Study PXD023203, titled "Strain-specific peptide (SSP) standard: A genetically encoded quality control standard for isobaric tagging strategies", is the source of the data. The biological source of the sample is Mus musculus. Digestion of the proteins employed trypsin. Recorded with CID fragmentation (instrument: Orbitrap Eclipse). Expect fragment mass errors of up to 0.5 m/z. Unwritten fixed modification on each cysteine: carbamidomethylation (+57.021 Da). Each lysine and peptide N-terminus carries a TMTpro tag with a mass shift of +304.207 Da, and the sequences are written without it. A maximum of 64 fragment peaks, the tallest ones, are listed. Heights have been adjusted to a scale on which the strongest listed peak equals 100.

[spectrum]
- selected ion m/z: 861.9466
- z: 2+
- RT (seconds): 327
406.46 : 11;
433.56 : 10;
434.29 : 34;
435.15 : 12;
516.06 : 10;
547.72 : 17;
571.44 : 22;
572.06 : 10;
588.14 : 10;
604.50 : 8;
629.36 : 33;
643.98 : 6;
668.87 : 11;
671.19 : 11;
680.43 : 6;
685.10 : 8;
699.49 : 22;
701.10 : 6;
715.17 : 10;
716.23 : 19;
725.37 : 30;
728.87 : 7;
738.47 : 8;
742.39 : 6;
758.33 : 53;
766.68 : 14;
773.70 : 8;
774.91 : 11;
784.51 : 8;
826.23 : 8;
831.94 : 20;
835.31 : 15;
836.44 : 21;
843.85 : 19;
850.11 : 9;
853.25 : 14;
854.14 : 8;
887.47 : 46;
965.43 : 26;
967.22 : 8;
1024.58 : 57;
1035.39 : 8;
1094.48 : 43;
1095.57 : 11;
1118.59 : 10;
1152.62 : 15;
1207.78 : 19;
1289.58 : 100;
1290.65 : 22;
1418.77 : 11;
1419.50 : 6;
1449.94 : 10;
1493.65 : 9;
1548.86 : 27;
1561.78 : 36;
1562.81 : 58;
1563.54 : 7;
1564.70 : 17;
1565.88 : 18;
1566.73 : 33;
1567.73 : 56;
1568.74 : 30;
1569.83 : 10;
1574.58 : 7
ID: EHQHEEIQNVR
How sure: firm
Chemical formula: C66[13C]7H116N22[15N]2O24
Matched intensity: 54%
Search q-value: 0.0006
Protein match: Atlastin-3 (Atl3, Q91YH5)
Residues: 240-250
Measured neutral mass: 1721.879 Da
Order taken from the database: Q8-N9
Annotated peaks:
516.06  y4
629.36  y5
758.33  y6
887.47  y7
1024.58  y8
1152.62  y9
1289.58  y10
434.29  b1
571.44  b2
699.49  b3
836.44  b4
965.43  b5
1094.48  b6
547.72  b6 2+
1207.78  b7
604.50  b7 2+
1449.94  b9
725.37  b9 2+
1548.86  b10
774.91  b10 2+
406.46  a1
853.25  precursor-H2O 2+
435.15  b1 M+1
1095.57  b6 M+1
1290.65  y10 M+1